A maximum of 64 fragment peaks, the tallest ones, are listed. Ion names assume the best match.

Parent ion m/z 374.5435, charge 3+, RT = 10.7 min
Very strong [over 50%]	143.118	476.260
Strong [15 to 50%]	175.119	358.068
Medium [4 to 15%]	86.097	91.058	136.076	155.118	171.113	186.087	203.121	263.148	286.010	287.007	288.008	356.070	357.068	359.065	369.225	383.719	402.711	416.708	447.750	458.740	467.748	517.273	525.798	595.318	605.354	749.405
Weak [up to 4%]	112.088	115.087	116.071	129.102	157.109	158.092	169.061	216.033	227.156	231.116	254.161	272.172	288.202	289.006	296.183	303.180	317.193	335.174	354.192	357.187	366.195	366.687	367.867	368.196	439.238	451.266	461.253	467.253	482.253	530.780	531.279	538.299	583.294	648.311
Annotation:
- y1, 175.119
- y2, 272.172
- y3, 369.225
- y7^2, 383.719
- y8^2, 447.750
- y9^2, 476.260
- y10^2, 525.798
- b2, 171.113
- y1-H2O, 157.109
- y1-NH3, 158.092
- y2-H2O, 254.161
- y5-NH3, 605.354
- y5-NH3^2, 303.180
- y7-NH3, 749.405
- y8-NH3^2, 439.238
- y9-H2O^2, 467.253
- y9-NH3^2, 467.748
- b8-H2O^2, 368.196
- a2, 143.118
- GQ internal, 186.087
- immonium R-NH3, 112.088
Matches:
#1 AVGQGSPRPPR: 0.99
Mods: none | Molecular formula: C47H80N18O14 | Error: -1.3 ppm | Bond coverage: 7 of 10 | Source protein: Probable cytosol aminopeptidase (pepA, Q0RCV5) | Protein positions: 324-334

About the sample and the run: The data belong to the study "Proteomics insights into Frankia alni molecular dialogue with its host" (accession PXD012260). Sample from Frankia alni ACN14a. Conditions of this sample: strain: ACN14a. Digestion was done with trypsin. Measured on Q Exactive.